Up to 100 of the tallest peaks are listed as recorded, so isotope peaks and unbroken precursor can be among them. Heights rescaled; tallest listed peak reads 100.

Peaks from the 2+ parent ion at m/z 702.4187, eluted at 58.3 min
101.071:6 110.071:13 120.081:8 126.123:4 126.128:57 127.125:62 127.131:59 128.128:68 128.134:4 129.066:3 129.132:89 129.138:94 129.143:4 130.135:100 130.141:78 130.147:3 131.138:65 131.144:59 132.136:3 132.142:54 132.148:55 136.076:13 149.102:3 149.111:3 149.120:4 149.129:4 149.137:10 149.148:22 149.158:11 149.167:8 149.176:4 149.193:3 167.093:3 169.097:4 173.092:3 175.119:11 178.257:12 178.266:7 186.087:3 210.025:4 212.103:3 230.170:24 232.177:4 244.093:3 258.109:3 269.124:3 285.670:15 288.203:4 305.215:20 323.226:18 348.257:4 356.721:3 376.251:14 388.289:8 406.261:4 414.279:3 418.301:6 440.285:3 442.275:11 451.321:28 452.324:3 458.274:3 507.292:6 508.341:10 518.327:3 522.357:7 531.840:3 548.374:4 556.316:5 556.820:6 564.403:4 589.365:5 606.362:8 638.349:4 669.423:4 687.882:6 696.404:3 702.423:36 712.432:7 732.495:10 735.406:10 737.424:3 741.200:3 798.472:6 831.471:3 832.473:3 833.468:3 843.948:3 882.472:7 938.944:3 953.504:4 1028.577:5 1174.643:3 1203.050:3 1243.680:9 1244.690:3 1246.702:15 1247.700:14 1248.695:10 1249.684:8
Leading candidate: [+304.2071]-AMVEFAK[+304.2071] (0.99)
Modified residues: a TMTpro tag on the N-terminus and a TMTpro tag on K7
Calculated monoisotopic mass: 1402.8140 Da
Error: +6.3 ppm
Bond coverage: 6 of 6
Protein match: E3 SUMO-protein ligase NSE2 (Nsmce2, Q91VT1)
Protein's organism: Mus musculus
Annotation: 130.135 (tag reporter); 129.138 (tag reporter); 129.132 (tag reporter); 130.141 (tag reporter); 128.128 (tag reporter); 131.138 (tag reporter); 127.125 (tag reporter); 127.131 (tag reporter); 131.144 (tag reporter); 126.128 (tag reporter); 132.148 (tag reporter); 132.142 (tag reporter); 451.321 (y1); 305.215 (whole tag); 376.251 (b1); 735.406 (b4); 606.362 (b3); 120.081 (immonium F); 882.472 (b5); 522.357 (y2); 798.472 (y4); 507.292 (b2); 1028.577 (y6); 128.134 (tag reporter); 348.257 (a1); 669.423 (y3); 953.504 (b6); 126.123 (tag reporter); 129.143 (tag reporter); 132.136 (tag reporter); 130.147 (tag reporter); 452.324 (y1 iso1)

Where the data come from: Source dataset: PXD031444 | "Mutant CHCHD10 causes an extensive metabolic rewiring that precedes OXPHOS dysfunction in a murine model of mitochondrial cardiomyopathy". The specimen is from Mus musculus. Experimental condition: material: heart. Digested with trypsin. Instrument and fragmentation method: Orbitrap Fusion Lumos, HCD.